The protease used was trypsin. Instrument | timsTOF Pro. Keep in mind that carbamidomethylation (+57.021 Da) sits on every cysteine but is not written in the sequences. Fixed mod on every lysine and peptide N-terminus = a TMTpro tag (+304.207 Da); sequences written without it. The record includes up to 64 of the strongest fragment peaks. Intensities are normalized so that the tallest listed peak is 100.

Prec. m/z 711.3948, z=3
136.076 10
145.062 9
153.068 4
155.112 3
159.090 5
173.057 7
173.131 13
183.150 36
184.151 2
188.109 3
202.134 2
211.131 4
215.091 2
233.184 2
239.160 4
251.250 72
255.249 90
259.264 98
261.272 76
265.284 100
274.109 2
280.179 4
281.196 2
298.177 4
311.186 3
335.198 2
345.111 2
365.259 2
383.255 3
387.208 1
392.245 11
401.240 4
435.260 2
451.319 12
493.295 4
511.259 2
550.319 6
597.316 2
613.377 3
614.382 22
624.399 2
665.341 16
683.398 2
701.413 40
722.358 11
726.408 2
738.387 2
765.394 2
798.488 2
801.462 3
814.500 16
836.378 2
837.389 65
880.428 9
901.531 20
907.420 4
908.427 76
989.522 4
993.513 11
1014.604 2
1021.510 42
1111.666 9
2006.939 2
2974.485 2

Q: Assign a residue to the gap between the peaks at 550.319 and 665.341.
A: The gap amounts to 115.022; the matching residue is aspartate (D) at residue mass 115.027.

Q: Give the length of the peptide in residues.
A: Its length is 15 residues.

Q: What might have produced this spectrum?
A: {"STGDGDALPLSLSYK": "almost certain"}

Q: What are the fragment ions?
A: 451.319 is y1, 614.382 is y2, 701.413 is y3, 814.500 is y4, 901.531 is y5, 1014.604 is y6, 1111.666 is y7, 392.245 is b1, 493.295 is b2, 550.319 is b3, 665.341 is b4, 722.358 is b5, 837.389 is b6, 908.427 is b7, 1021.510 is b8, 683.398 is y3-H2O, 880.428 is a7, 993.513 is a8, 298.177 is PLS internal, 401.240 is LSLS internal, 136.076 is immonium Y